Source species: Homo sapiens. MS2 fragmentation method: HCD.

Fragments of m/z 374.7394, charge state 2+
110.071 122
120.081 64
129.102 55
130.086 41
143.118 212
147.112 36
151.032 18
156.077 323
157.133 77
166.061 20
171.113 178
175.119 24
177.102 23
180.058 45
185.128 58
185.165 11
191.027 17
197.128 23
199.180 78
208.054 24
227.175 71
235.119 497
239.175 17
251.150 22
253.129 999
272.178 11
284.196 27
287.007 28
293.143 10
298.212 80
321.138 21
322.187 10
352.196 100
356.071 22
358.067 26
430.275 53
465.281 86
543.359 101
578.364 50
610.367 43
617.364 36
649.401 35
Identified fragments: {"156.077": "y1", "253.129": "y2", "352.196": "y3", "465.281": "y4", "578.364": "y5", "649.401": "y6", "171.113": "b2", "284.196": "b3", "235.119": "y2-H2O", "143.118": "a2", "157.133": "int AI-CO", "185.128": "int AI", "197.128": "int VP", "199.180": "int IL-CO", "227.175": "int IL", "298.212": "int AIL", "110.071": "H immonium"}
Proposed sequence: VAILVPH (99%)
Formula: C36H61N9O8; Calculated mass: 747.4643 Da; Precursor error: -0.1 ppm; Bonds covered: 6 of 6; From protein: Beta-1,4-galactosyltransferase 4 (B4GALT4, O60513); Taxon: Homo sapiens; Precursor neutral mass: 747.464 Da